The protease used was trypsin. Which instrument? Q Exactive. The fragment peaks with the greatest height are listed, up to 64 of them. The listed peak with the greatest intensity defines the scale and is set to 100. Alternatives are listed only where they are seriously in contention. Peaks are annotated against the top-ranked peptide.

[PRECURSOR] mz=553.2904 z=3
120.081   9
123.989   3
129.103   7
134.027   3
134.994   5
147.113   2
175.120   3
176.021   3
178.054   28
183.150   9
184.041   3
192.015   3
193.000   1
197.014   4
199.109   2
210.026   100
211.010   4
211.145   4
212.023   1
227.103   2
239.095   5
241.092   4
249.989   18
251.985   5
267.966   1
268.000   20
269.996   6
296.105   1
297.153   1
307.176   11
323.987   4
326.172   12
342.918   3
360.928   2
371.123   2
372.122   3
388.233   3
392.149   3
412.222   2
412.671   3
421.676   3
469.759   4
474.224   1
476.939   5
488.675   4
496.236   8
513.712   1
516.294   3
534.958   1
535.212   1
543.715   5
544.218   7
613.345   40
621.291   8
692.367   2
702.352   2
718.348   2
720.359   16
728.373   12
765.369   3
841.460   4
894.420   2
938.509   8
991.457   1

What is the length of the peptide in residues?
Residue count: 14.

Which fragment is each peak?
120.081 imm(F); 175.120 y1; 307.176 y5^2+; 326.172 int. PID; 388.233 y3; 392.149 int. EDF; 412.222 y7-H2O^2+; 469.759 y8^2+; 474.224 b4; 516.294 y4; 613.345 y5; 621.291 b5; 692.367 a6; 702.352 b6-H2O; 720.359 b6; 728.373 y6; 841.460 y7; 938.509 y8

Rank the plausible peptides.
TKEDFVPIDPQNVR
Confidence: almost certain, 99%